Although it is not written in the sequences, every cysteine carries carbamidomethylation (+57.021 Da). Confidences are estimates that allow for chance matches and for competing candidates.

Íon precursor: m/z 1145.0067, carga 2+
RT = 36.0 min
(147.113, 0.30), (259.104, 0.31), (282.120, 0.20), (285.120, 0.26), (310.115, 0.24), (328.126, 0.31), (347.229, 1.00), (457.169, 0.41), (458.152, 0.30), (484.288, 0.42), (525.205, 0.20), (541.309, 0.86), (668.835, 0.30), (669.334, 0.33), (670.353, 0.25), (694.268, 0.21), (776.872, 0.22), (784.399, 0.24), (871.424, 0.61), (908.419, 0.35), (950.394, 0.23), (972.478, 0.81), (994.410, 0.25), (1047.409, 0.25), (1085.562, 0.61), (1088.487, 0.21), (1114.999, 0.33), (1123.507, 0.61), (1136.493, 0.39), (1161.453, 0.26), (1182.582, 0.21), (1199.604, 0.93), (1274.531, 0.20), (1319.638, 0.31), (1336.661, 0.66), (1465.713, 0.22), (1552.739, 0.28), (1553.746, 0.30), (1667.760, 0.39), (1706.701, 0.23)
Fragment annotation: y1 (147.113), y3 (347.229), y4 (484.288), y5 (541.309), y6 (670.353), y7 (784.399), y8 (871.424), y9 (972.478), y10 (1085.562), y11 (1199.604), y12 (1336.661), y12 2+ (668.835), y13 (1465.713), y14 (1552.739), y14 2+ (776.872), y15 (1667.760), b3 (259.104), y11-NH3 (1182.582), y12-NH3 (1319.638), b4-H2O (328.126), b5-H2O (457.169), prec-NH3 2+ (1136.493), int GHS (282.120), y12 2+ isotope (669.334), y14 isotope (1553.746)
Peptide call: [+43.0058]-AGSSEFDSEHNLTSNEGHSLK
Estimated confidence: 0.99
Modified residues: carbamylation on the N-terminus
Chemical formula: C93H141N29O39
Protein: RAS protein activator like-3 (RASAL3, Q86YV0)
Position in protein: 942-962
Neutral mass: 2287.999 Da
Residues the ladder does not order: A1-S3, S4-F6, S19-L20

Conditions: This one is from Homo sapiens. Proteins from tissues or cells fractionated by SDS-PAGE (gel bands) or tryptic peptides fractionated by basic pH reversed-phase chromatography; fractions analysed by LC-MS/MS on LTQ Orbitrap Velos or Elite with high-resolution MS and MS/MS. Peptides were generated by digestion with trypsin. Precursor fragmentation: HCD.